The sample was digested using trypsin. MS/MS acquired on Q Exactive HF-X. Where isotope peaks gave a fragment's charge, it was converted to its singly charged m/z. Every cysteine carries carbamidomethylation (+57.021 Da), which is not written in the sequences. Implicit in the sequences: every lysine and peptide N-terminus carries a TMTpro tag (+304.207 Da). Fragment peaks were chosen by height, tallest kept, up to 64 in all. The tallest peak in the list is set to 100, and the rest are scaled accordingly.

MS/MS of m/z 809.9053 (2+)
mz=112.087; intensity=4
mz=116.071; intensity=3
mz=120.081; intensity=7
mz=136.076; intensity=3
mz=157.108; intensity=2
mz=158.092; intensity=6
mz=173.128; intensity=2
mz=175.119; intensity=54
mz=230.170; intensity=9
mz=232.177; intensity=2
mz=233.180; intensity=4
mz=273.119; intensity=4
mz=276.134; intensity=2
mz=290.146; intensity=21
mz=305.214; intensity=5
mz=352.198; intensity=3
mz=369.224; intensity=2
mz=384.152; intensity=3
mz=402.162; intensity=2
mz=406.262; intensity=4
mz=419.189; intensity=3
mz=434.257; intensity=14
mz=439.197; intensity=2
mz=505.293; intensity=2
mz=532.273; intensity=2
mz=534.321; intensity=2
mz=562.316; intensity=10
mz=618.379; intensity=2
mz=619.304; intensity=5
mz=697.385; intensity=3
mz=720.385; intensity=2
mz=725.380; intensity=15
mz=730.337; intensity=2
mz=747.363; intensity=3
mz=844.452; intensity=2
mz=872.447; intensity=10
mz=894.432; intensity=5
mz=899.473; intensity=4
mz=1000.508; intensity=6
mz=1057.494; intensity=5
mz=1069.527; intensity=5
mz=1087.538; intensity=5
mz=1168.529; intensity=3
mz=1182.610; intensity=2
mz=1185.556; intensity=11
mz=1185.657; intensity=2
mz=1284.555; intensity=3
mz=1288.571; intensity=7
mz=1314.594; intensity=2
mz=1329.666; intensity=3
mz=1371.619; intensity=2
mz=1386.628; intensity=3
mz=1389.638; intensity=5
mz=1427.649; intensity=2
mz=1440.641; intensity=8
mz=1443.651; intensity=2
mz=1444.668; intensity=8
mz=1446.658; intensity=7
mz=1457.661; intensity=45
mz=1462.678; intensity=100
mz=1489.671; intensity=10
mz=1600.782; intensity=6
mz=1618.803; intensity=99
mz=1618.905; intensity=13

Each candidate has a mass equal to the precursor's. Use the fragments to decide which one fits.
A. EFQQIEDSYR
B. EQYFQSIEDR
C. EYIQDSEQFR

Select B (EQYFQSIEDR). b and y ions matched: 4 for A, 16 for B and 4 for C.

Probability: 99%
Peak annotations: y_1 = 175.119, y_2 = 290.146, y_3 = 419.189, y_4 = 532.273, y_5 = 619.304, y_6 = 747.363, y_7 = 894.432, y_8 = 1057.494, y_9 = 1185.556, b_1 = 434.257, b_2 = 562.316, b_3 = 725.380, b_4 = 872.447, b_5 = 1000.508, b_6 = 1087.538, b_8 = 1329.666, y_1-H2O = 157.108, y_1-NH3 = 158.092, y_2-NH3 = 273.119, y_3-NH3 = 402.162, y_6-NH3 = 730.337, y_9-NH3 = 1168.529, b_6-H2O = 1069.527, b_7-H2O = 1182.610, a_1 = 406.262, a_2 = 534.321, a_3 = 697.385, a_4 = 844.452, p = 1618.803, int(QYF) = 439.197, immonium R-NH3 = 112.087, immonium F = 120.081, immonium Y = 136.076, cleaved tag = 305.214